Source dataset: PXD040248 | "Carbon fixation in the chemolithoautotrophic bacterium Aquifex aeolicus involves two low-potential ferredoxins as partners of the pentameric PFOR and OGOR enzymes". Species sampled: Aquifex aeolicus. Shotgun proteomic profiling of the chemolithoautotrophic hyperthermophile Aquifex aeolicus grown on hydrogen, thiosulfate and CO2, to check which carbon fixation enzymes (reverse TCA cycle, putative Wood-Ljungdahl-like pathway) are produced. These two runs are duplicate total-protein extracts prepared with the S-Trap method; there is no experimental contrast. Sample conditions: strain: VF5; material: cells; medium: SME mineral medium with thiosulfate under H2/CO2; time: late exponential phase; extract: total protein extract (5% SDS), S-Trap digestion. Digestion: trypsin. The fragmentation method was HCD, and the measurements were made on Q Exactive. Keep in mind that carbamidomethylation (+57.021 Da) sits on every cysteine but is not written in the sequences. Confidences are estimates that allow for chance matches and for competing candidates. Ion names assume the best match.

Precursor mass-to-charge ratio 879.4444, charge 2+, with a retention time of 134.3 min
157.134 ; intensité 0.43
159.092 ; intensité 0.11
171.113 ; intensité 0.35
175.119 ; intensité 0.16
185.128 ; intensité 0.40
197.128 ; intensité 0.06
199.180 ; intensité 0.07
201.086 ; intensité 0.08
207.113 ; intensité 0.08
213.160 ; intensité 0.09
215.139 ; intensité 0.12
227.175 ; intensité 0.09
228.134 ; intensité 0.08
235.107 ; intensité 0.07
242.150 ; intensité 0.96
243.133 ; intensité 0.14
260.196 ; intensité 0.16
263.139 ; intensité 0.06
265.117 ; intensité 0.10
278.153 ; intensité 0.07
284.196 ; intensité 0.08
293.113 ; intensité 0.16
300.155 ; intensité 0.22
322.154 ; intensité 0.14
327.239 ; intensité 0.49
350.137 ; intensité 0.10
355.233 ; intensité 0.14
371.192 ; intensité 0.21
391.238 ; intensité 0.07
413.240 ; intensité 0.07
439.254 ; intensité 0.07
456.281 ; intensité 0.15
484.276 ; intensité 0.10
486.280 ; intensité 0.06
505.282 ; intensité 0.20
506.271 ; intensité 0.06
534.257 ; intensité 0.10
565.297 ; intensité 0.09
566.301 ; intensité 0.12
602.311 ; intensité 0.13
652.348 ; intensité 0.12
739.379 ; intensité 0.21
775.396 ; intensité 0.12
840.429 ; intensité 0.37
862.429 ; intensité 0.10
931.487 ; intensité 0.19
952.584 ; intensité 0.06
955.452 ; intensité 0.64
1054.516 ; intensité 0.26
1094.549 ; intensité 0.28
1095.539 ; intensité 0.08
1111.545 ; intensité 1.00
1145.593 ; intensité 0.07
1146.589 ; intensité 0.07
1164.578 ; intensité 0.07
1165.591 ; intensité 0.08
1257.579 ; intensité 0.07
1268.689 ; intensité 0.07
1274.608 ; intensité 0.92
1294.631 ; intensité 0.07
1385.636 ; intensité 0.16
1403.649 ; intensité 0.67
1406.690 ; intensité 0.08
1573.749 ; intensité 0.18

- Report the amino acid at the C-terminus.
  It is lysine (K).

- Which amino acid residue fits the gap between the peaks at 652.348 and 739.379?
  Spacing 87.031 -> serine (S), residue mass 87.032.

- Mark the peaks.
  a2 at 157.13, internal-LG at 171.11, b2 at 185.13, internal-SF-CO at 207.11, internal-IE-CO at 215.14, internal-SF at 235.11, b3 at 242.15, internal-IE at 243.13, y2 at 260.20, internal-EY-CO at 265.12, internal-LGI at 284.20, internal-EY at 293.11, internal-GIE at 300.16, a4 at 327.24, internal-EYG at 350.14, b4 at 355.23, y3 at 391.24, internal-LGIE at 413.24, a5 at 456.28, b5 at 484.28, y4 at 505.28, y5 at 652.35, y6 at 739.38, y7 at 840.43, y8 at 955.45, y9 at 1054.52, y10 at 1111.55, y11-NH3 at 1257.58, y11 at 1274.61, y12-H2O at 1385.64, y12 at 1403.65, y14 at 1573.75

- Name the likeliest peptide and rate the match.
  ALGIEYGVDTSFNMLK
Confidence in the match: confident

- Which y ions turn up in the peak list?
  y2, y3, y4, y5, y6, y7, y8, y9, y10, y11, y12 and y14.

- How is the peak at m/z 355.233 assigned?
  The peak at m/z 355.233 comes from b4, that is, the first 4 residues (ALGI), charge 1+.

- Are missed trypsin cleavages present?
  Zero missed sites.

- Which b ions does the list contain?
  b2, b3, b4 and b5.